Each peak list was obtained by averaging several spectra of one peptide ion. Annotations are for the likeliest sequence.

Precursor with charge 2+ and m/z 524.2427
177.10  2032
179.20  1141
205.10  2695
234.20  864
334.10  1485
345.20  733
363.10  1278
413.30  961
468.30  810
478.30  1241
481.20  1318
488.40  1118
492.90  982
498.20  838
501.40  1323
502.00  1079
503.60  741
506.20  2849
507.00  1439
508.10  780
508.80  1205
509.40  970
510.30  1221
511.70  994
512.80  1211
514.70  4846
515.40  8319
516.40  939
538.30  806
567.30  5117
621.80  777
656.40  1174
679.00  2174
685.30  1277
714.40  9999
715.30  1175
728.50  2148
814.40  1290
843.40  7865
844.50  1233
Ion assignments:
714.40: y6
515.40: precursor-H2O 2+
843.40: y7
567.30: y5
205.10: b2
177.10: a2
334.10: b3
481.20: b4
814.40: b7
363.10: y3
685.30: b6
844.50: y7 iso1
510.30: y4
715.30: y6 iso1
234.20: y2
538.30: b5
345.20: y3-H2O
Peptide: GFEFGFESK
Probability: 99%
Alternatives: none
Modifications: none
Elemental formula: C50H66N10O15
From protein: DNA polymerase epsilon catalytic subunit A (pol2, P87154)
Location: 1428-1436

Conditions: The biological source of the sample is Schizosaccharomyces pombe. Spectra were acquired by CID fragmentation. Fragment masses are of low resolution, good to about 0.5 m/z.